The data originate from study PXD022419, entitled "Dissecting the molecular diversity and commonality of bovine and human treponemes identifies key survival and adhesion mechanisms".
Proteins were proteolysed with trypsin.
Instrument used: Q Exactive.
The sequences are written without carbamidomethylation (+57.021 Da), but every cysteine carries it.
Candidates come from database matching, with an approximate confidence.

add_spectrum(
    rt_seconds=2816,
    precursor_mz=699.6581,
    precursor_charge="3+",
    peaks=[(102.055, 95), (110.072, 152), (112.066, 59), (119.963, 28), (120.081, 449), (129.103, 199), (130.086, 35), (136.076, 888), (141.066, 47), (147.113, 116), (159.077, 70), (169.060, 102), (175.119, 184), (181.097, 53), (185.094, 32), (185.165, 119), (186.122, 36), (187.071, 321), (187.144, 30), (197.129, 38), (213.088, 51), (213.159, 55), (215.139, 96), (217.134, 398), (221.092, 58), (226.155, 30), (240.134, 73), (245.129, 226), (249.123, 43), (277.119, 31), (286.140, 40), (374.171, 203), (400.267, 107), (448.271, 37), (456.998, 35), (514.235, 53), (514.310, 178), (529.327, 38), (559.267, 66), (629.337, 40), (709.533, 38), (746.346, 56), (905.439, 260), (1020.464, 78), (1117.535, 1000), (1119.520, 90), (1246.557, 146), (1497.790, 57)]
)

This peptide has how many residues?
18 residues.

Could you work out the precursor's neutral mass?
Taking the proton mass 1.00728 off the m/z and then multiplying by 3 gives 2095.952 Da.

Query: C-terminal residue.
Arginine (R)

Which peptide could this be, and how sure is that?
EGVYGTPFEPDFEDNPKR
Estimated probability: 0.99
Alternatives: nothing close

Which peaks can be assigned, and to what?
1117.535 = y9 | 136.076 = imm(Y) | 120.081 = imm(F) | 217.134 = int PF-CO | 187.071 = b2 | 905.439 = y7 | 245.129 = int PF | 374.171 = int PFE | 175.119 = y1 | 514.310 = y4 | 400.267 = y3 | 169.060 = b2-H2O | 102.055 = a1 | 159.077 = a2 | 559.267 = y9^2 | 221.092 = int YG | 213.088 = int PD | 249.123 = int FE-CO | 629.337 = y5 | 286.140 = b3 | 277.119 = int FE | 226.155 = int PK

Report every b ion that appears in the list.
b2 and b3.

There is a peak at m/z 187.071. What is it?
The peak at m/z 187.071 belongs to b2, i.e. the first 2 residues (EG), charge 1+.

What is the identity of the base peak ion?
m/z 1117.535 represents y9, namely the last 9 residues (PDFEDNPKR), charge 1+.